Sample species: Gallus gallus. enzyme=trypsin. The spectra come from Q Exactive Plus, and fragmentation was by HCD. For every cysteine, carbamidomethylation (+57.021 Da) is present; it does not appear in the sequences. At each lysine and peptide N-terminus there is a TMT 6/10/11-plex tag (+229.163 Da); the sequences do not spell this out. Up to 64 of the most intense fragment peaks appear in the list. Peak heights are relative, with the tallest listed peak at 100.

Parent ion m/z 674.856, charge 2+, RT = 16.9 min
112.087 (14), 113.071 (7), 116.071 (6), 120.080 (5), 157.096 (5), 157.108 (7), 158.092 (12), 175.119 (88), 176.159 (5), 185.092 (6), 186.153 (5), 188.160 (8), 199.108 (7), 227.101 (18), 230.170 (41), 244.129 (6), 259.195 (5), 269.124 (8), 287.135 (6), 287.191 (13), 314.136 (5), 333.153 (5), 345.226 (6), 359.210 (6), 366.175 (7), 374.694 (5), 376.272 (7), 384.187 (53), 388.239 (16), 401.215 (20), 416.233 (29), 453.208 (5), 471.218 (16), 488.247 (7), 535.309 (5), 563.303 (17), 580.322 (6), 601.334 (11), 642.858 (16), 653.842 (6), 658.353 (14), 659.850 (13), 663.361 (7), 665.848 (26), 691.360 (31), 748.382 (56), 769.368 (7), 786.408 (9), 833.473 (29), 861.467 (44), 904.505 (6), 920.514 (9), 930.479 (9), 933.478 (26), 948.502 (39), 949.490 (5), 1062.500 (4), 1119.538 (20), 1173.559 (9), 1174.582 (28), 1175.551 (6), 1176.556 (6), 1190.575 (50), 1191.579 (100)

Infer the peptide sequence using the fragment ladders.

The uncharged mass of the precursor at m/z 674.856 (2+) is 1347.697 Da.

y ions in order from the C-terminus, measured from water plus a proton (19.018):
y1 175.119: +156.101 = R
y3 401.215: +226.096 = a gap that could be E + P
y4 488.247: +87.032 = S
y5 601.334: +113.087 = L/I
y6 658.353: +57.019 = G
y7 786.408: +128.055 = Q
y8 933.478: +147.070 = F
Final y -> MH+: 415.23 = a gap that could be W, or A + D, or E + G, after taking off the terminal +229.16

b-ion ladder, read starting at the N-terminus, from a single proton (1.007):
b1 287.191: +286.184 = G with the terminal +229.16
b2 416.233: +129.042 = E
b3 563.303: +147.070 = F
b4 691.360: +128.057 = Q
b5 748.382: +57.022 = G
b6 861.467: +113.085 = L/I
b7 948.502: +87.035 = S
b9 1174.582: +226.080 = a gap that could be E + P
Beyond the last b ion, up to the whole peptide (MH+, less water): 156.11 = R

That gives GEFQGLS<226.080>R; these steps do not settle the rest. Read L as L or I.

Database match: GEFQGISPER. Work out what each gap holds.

226.080: PE, 226.095 by calculation
The peptide's calculated mass is 1347.699 Da.

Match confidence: 99%
Peaks accounted for:
112.087 → immonium R-17
120.080 → immonium F
157.096 → internal-SP-28
157.108 → y1-18
158.092 → y1-17
175.119 → y1
185.092 → internal-SP
199.108 → internal-PE-28
227.101 → internal-PE
230.170 → whole tag
259.195 → a1
287.135 → y2-17
287.191 → b1
314.136 → internal-SPE
333.153 → internal-FQG
384.187 → y3-17
388.239 → a2
401.215 → y3
416.233 → b2
471.218 → y4-17
488.247 → y4
535.309 → a3
563.303 → b3
601.334 → y5
658.353 → y6
663.361 → a4
665.848 → p-18^2
691.360 → b4
748.382 → b5
786.408 → y7
833.473 → a6
861.467 → b6
930.479 → b7-18
933.478 → y8
948.502 → b7
1174.582 → b9